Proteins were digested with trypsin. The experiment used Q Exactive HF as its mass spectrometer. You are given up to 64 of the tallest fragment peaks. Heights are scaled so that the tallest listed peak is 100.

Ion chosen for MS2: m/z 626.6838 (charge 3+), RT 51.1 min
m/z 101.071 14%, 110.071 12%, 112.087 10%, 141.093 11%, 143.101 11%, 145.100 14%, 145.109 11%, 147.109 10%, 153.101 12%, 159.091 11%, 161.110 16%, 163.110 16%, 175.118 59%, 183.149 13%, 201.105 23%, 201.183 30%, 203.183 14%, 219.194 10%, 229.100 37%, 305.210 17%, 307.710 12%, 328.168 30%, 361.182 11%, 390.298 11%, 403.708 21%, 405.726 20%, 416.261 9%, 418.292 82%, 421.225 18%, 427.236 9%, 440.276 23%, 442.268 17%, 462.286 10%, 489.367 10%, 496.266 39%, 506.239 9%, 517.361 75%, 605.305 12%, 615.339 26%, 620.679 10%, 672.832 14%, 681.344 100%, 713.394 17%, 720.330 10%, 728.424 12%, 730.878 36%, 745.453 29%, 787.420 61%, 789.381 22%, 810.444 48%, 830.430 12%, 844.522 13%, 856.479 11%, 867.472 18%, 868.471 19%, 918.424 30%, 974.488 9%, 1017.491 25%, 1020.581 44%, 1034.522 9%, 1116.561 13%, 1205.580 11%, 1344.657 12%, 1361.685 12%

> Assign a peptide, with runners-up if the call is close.
[+304.2054]-LVPMVVETTSRGER (confidence 99%)

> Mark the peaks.
- y12^2+, 681.344
- b1, 418.292
- b2, 517.361
- y1, 175.118
- int(PM), 229.100
- y13^2+, 730.878
- int(VPM), 328.168
- y8-NH3, 918.424
- b4, 745.453
- y9-NH3, 1017.491
- int(PM-CO), 201.105
- y7-NH3, 789.381
- y7^2+, 403.708
- intact tag, 305.210
- y12-NH3^2+, 672.832
- y10-NH3, 1116.561
- b5, 844.522
- y12, 1361.685
- y12-NH3, 1344.657
- a1, 390.298
- y3, 361.182
- p-H2O^3+, 620.679
- a2, 489.367
- imm(R-NH3), 112.087
- int(VPMV), 427.236
- y9, 1034.522

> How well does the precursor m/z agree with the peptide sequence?
m/z calculated: 626.6855. Resulting error: -2.7 ppm.

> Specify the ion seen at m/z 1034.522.
mz=1034.522; ion=y9; description=the last 9 residues (VETTSRGER), charge 1+